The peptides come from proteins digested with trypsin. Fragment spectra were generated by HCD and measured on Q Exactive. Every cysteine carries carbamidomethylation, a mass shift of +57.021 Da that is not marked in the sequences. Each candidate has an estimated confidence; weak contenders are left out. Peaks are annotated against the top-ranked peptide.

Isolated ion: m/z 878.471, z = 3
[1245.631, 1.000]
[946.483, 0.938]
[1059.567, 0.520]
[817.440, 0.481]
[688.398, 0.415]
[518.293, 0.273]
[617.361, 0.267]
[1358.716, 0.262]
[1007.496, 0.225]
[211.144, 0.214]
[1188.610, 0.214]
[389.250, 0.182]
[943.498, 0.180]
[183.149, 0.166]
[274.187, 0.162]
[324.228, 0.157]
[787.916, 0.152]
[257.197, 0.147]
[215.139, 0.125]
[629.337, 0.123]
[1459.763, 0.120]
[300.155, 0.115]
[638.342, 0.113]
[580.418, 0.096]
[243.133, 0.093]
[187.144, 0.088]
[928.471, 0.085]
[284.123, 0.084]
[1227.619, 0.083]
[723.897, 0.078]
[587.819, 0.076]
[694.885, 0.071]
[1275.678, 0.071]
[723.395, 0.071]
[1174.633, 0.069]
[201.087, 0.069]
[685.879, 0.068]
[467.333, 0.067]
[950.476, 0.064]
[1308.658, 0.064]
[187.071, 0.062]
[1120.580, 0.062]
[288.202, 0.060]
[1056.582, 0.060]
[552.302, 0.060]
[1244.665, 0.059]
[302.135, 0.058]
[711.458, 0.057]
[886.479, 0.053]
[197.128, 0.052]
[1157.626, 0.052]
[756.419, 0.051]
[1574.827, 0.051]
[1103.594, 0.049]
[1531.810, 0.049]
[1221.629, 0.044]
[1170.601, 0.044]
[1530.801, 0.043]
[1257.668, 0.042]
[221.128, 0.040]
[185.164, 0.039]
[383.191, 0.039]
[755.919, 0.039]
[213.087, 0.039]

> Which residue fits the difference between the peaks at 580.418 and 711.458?
Observed difference: 131.040. Matching residue: methionine (M). Residue mass: 131.040.

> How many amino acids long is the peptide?
24 residues in total.

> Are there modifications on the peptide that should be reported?
Yes, report oxidation on M10.

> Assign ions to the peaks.
288.20: y2+
389.25: y3+
518.29: y4+
617.36: y5+
688.40: y6+
817.44: y7+
946.48: y8+
1059.57: y9+
1188.61: y10+
1245.63: y11+
1358.72: y12+
1459.76: y13+
1530.80: y14+
257.20: b2+
467.33: b4+
580.42: b5+
711.46: b6+
1103.59: b10+
552.30: b10++
1174.63: b11+
587.82: b11++
1275.68: b12+
638.34: b12++
694.89: b13++
723.40: b14++
1574.83: b15+
787.92: b15++
928.47: y8-H2O+
1170.60: y10-H2O+
1227.62: y11-H2O+
1257.67: b12-H2O+
629.34: b12-H2O++
685.88: b13-H2O++
1221.63: b23-NH3++
183.15: internal PI-CO
187.07: internal GE
187.14: internal TL-CO
197.13: internal TL-H2O
201.09: internal EA
211.14: internal PI
215.14: internal TL
243.13: internal EI
300.16: internal LGE
324.23: internal PII
723.90: b14++ iso1
1531.81: y14+ iso1

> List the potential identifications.
KKPIIMSTGM[+15.9949]ATLGEIEEAVETIR, fairly confident, 90%; KKPIIM[+15.9949]STGMATLGEIEEAVETIR, doubtful, 10%

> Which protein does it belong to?
Pseudaminic acid synthase (Cthe_2229, A3DHK2, Acetivibrio thermocellus), residues 151 to 174.

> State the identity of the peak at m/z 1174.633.
mz=1174.633; ion=b11+; description=the first 11 residues (KKPIIMSTGMA), charge 1+